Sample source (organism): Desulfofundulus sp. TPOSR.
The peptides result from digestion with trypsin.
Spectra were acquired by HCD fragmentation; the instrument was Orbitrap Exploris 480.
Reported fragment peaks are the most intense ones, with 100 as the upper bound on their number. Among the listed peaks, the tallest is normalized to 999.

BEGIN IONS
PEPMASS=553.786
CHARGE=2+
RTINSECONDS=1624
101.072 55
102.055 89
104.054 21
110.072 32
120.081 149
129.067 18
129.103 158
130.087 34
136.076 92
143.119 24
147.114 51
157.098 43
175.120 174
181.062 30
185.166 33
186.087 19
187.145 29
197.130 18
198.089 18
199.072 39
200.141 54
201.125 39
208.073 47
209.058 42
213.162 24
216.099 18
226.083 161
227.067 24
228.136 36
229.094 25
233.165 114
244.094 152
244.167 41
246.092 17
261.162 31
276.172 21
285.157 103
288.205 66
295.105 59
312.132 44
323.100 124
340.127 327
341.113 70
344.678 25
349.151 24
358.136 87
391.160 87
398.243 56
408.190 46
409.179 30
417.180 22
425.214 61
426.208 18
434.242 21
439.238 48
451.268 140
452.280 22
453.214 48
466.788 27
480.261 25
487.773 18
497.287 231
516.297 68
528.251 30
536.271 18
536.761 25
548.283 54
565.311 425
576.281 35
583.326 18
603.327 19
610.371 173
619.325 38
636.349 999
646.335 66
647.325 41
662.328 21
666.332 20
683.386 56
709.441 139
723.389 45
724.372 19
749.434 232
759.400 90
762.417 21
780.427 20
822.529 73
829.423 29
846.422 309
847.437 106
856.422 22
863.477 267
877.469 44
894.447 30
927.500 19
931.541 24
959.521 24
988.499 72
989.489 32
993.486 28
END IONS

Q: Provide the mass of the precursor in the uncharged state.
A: It comes to 1105.557 Da, via (m/z − 1.00728) × 2.

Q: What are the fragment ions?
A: y1 at 175.120; y2 at 288.205; y3 at 451.268; y4 at 565.311; y5 at 636.349; y6 at 749.434; y7 at 863.477; b2 at 244.094; b3 at 358.136; y3-NH3 at 434.242; y4-NH3 at 548.283; y5-NH3 at 619.325; b2-H2O at 226.083; b2-NH3 at 227.067; b3-H2O at 340.127; b3-NH3 at 341.113; b4-H2O at 453.214; a1 at 102.055; a2 at 216.099; int. AN at 186.087; int. NL-CO at 200.141; int. NL at 228.136; int. NN at 229.094; int. ANY at 349.151; Imm-Y at 136.076

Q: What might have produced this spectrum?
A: ENNLANYLR (confidence 0.99)

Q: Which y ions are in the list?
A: y1, y2, y3, y4, y5, y6 and y7.

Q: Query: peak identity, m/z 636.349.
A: The m/z 636.349 peak is y5, meaning the last 5 residues (ANYLR), charge 1+.

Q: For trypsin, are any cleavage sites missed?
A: None were missed.

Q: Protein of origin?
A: 4Fe-4S ferredoxin (GFC01_12485, A0A6N7ISG1, Desulfofundulus thermobenzoicus), residues 57 to 65; it is shared, with other genes numbering 1.